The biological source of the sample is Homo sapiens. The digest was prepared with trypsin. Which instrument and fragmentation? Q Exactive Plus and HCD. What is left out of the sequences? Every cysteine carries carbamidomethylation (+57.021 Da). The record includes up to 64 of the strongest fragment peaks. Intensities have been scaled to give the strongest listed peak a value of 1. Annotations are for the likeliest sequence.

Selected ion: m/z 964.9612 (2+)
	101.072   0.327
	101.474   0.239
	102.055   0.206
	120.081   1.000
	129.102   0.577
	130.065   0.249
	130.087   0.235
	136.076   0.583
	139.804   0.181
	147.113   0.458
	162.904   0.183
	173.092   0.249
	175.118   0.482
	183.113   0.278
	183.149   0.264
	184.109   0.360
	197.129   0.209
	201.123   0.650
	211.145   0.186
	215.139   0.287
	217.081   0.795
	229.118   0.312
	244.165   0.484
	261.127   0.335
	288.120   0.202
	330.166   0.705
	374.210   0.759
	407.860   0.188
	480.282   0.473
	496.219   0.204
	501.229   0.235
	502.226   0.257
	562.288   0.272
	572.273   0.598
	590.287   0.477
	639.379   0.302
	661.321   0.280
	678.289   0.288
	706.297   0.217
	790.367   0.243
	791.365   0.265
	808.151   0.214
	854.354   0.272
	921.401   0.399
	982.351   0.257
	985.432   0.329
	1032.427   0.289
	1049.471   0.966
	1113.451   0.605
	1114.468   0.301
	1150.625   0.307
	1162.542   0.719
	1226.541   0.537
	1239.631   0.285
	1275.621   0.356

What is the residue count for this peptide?
Residue count: 16.

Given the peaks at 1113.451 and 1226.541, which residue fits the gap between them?
Observed difference: 113.090. Matching residue: leucine or isoleucine (L/I). Residue mass: 113.084.

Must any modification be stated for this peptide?
Yes, the peptide bears oxidation on M5 and oxidation on M15.

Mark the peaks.
y1 (175.118), y4 (496.219), y7 (854.354), y9 (1113.451), y10 (1226.541), b2 (217.081), b3 (330.166), b5 (590.287), y7-CH4SO (790.367), y8-CH4SO (921.401), y9-CH4SO (1049.471), y10-CH4SO (1162.542), y11-H2O++ (661.321), y13-H2O++ (791.365), b5-H2O (572.273), a5 (562.288), internal-LLM(ox) (374.210), imm(Q) (101.072), imm(E) (102.055)

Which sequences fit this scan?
{"SELLM(ox)IIQMETQSSM(ox)R": "very likely, 95%"}

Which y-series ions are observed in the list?
y1, y4, y7, y9 and y10.